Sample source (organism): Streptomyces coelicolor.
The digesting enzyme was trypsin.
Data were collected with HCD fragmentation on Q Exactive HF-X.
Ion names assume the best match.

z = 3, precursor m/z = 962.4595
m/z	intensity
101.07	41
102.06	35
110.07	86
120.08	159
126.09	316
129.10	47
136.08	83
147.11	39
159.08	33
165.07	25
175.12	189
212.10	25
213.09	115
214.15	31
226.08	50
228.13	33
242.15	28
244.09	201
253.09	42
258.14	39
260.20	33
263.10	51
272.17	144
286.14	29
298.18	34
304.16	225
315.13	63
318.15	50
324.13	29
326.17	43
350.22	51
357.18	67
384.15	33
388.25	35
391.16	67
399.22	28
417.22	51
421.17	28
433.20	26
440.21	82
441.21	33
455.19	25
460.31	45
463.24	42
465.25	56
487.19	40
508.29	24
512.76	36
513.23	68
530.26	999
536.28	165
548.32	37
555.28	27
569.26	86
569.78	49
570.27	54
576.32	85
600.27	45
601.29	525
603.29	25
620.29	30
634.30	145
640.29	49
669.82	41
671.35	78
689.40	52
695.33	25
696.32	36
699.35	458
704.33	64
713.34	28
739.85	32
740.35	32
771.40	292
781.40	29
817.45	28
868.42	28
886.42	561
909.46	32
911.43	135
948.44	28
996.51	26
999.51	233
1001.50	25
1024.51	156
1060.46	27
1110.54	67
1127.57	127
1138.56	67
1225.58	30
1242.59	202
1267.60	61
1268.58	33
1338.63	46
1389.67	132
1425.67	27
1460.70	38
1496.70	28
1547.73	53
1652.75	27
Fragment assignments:
175.12 y1
304.16 y2
433.20 y3
530.26 y4
601.29 y5
771.40 y6
886.42 y7
999.51 y8
1127.57 y9
1242.59 y10
1389.67 y11
695.33 y11++
1460.70 y12
1547.73 y13
1268.58 y22++
350.22 b3
465.25 b4
536.28 b5
699.35 b6
911.43 b8
1024.51 b9
512.76 b9++
1138.56 b10
569.78 b10++
1267.60 b11
634.30 b11++
1338.63 b12
669.82 b12++
1425.67 b13
713.34 b13++
1496.70 b14
513.23 y4-NH3
868.42 y7-H2O
1110.54 y9-NH3
555.28 y9-H2O++
704.33 b13-H2O++
739.85 b14-H2O++
508.29 a5
671.35 a6
159.08 internal AS
213.09 internal PD
214.15 internal QI-CO
226.08 internal NE-H2O
228.13 internal IN
242.15 internal QI
244.09 internal NE
253.09 internal HD
258.14 internal DK[Acetyl]-CO
263.10 internal FD
286.14 internal DK[Acetyl]
315.13 internal NEA
324.13 internal HDA
326.17 internal PDI
357.18 internal INE
391.16 internal FDQ
399.22 internal IDK[Acetyl]
421.17 internal SAFD
440.21 internal PDIN
487.19 internal HDAY
569.26 internal PDINE
640.29 internal PDINEA
101.07 Q immonium
102.06 E immonium
110.07 H immonium
120.08 F immonium
126.09 K(ac)-NH3 immonium
136.08 Y immonium
740.35 b14-H2O++ M+1
ID: VLHDAYPDINEASAFDQIDK[Acetyl]APEER, 99%
Mods: acetylation on K20
Mass error: +1.8 ppm
Intensity explained: 86%
Bonds covered: 21 of 24
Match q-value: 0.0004
Observed mass: 2884.357 Da
Residues the ladder does not order: V1-H3, P7-D8